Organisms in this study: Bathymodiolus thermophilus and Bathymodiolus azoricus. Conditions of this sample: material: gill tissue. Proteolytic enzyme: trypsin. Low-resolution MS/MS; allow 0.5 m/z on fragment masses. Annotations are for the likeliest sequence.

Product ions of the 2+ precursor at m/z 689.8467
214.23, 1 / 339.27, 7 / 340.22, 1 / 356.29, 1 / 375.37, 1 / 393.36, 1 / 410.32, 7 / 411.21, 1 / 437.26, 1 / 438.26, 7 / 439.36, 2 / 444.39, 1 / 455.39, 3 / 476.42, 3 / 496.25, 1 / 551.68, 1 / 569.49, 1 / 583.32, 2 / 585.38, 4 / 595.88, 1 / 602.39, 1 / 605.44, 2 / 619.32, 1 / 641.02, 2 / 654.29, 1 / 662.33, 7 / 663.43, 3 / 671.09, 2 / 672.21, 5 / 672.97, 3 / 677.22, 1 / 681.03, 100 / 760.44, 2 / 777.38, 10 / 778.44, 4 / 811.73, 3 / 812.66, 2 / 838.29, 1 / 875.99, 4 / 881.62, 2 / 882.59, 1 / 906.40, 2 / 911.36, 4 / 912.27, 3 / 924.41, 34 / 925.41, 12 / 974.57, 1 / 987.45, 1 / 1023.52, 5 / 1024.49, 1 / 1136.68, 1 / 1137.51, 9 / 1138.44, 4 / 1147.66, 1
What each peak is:
476.42 → y4+
662.33 → y6+
777.38 → y7+
924.41 → y8+
1023.52 → y9+
1137.51 → y10+
455.39 → b4+
339.27 → b3-NH3+
438.26 → b4-NH3+
585.38 → b5-NH3+
681.03 → parent-H2O++
439.36 → b4-NH3+ M+1
663.43 → y6+ M+1
778.44 → y7+ M+1
925.41 → y8+ M+1
1024.49 → y9+ M+1
1138.44 → y10+ M+1
Leading candidate: QINVFDGETVEK
Certainty: secure, 99%
PTMs: none | Precursor error: +0.9 ppm | Matched intensity: 76% | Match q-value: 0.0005